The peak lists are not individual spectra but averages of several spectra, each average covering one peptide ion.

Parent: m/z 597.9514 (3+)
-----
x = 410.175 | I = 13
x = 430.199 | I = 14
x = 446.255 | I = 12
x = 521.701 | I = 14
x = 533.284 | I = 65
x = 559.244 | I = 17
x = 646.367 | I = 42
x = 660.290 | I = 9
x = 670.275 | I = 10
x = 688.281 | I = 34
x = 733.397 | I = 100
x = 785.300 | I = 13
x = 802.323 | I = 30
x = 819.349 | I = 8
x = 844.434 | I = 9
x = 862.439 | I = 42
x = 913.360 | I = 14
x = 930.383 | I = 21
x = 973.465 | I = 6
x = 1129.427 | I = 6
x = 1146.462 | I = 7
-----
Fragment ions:
- 446.255: y(4)
- 533.284: y(5) +S
- 646.367: y(6) +I
- 733.397: y(7) +S
- 862.439: y(8) +E
- 430.199: b(3) +KWD
- 559.244: b(4) +E
- 688.281: b(5) +E
- 802.323: b(6) +N
- 930.383: b(7) +Q
- 1146.462: b(9) +ES
- 844.434: y(8)-18
- 973.465: y(9)-17
- 670.275: b(5)-18
- 785.300: b(6)-17
- 913.360: b(7)-17
- 521.701: b(8)-17^2
- 1129.427: b(9)-17
- 660.290: a(5)
Possible sequences:
1. KWDEENQESISDALK	confident
Modified residues: none
Calculated mass: 1790.8323 Da
Intensity explained: 96%
Backbone bonds with an ion: 9 of 14

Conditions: The sample was taken from Zea mays. The experiment used CID for fragmentation.